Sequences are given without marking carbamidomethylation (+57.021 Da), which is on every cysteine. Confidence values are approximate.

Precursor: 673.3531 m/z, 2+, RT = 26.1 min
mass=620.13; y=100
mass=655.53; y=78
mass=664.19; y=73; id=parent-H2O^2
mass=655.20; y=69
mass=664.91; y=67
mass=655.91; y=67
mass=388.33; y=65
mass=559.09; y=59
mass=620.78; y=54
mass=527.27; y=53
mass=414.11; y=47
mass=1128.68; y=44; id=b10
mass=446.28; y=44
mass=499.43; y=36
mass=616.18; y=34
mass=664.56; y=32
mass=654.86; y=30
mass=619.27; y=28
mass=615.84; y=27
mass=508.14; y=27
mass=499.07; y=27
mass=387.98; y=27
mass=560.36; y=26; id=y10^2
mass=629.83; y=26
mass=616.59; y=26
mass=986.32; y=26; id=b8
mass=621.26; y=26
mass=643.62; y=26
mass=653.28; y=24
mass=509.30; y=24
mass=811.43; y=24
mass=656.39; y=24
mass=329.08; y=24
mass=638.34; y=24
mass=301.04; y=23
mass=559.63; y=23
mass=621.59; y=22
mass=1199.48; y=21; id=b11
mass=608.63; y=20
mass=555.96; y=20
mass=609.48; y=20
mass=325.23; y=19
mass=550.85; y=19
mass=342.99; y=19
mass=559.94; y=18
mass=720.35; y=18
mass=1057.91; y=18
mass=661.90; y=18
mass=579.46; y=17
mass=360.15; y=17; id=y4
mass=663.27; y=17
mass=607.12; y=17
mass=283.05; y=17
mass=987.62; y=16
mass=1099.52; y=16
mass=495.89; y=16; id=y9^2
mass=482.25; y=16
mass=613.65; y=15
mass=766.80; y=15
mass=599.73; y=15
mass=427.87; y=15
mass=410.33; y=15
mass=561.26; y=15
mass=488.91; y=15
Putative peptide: LLEERESEAAAK, probability 0.99
Mods: none; Formula: C56H96N16O22; Theoretical neutral mass: 1344.6885 Da; Precursor error: +2.3 ppm; Intensity explained: 12%; Cleavages seen: 5 of 11; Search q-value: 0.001; Protein match: Probable sugar phosphate/phosphate translocator At4g32390 (At4g32390, Q9SUV2); Observed mass: 1344.692 Da

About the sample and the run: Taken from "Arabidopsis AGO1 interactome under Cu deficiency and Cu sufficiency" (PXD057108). Source organism: Arabidopsis thaliana. Recorded for this sample: strain: Col-0; material: seedlings; time: 12 days growth; extract: Strep-Tactin affinity purification of TST-AGO1 complexes. Digestion: trypsin. Fragmentation was carried out by CID, with Orbitrap Fusion as the instrument. Fragment m/z values are accurate only to about 0.5.